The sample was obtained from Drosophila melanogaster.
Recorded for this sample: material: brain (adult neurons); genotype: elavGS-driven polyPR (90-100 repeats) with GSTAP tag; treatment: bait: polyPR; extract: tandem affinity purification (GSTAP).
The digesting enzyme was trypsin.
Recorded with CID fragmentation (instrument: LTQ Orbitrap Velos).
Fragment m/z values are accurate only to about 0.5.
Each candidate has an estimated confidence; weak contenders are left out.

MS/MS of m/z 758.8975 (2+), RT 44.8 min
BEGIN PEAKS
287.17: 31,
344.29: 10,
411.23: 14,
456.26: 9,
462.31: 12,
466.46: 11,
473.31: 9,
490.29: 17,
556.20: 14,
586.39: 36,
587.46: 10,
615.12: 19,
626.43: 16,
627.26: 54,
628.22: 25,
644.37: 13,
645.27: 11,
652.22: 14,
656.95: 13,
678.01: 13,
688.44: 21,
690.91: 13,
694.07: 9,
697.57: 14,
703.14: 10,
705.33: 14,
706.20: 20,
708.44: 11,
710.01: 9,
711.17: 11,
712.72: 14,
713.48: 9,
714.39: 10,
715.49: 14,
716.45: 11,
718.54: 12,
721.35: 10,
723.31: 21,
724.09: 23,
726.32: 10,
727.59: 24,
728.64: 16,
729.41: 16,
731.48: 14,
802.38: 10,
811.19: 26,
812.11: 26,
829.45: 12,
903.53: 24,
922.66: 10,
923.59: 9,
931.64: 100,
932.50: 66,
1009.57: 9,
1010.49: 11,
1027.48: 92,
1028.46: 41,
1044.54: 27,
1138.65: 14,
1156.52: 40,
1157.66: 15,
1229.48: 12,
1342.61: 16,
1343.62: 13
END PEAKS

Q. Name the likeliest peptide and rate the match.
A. (cam)-FREPTNEINALR
Reliability: probable
Other contenders: none in contention

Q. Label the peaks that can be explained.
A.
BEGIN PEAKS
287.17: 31 [?],
344.29: 10 [b2-NH3],
411.23: 14 [?],
456.26: 9 [y4-NH3],
462.31: 12 [a3],
466.46: 11 [?],
473.31: 9 [y4 or b3-NH3],
490.29: 17 [b3],
556.20: 14 [?],
586.39: 36 [y5],
587.46: 10 [?],
615.12: 19 [?],
626.43: 16 [?],
627.26: 54 [?],
628.22: 25 [?],
644.37: 13 [?],
645.27: 11 [?],
652.22: 14 [?],
656.95: 13 [y11++],
678.01: 13 [?],
688.44: 21 [b5],
690.91: 13 [?],
694.07: 9 [?],
697.57: 14 [?],
703.14: 10 [?],
705.33: 14 [?],
706.20: 20 [?],
708.44: 11 [?],
710.01: 9 [?],
711.17: 11 [?],
712.72: 14 [?],
713.48: 9 [?],
714.39: 10 [?],
715.49: 14 [y6],
716.45: 11 [?],
718.54: 12 [?],
721.35: 10 [?],
723.31: 21 [?],
724.09: 23 [?],
726.32: 10 [?],
727.59: 24 [?],
728.64: 16 [?],
729.41: 16 [?],
731.48: 14 [?],
802.38: 10 [b6],
811.19: 26 [?],
812.11: 26 [?],
829.45: 12 [y7],
903.53: 24 [?],
922.66: 10 [?],
923.59: 9 [?],
931.64: 100 [b7],
932.50: 66 [b7 isotope],
1009.57: 9 [y9-H2O],
1010.49: 11 [?],
1027.48: 92 [y9],
1028.46: 41 [y9 isotope],
1044.54: 27 [b8],
1138.65: 14 [y10-H2O],
1156.52: 40 [y10],
1157.66: 15 [y10 isotope],
1229.48: 12 [b10],
1342.61: 16 [b11],
1343.62: 13 [b11 isotope]
END PEAKS

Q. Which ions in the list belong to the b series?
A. b3, b5, b6, b7, b8, b10 and b11.

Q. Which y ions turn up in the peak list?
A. y5, y6, y7, y9, y10 and y11.

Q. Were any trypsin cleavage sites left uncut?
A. It contains 1, located after R2.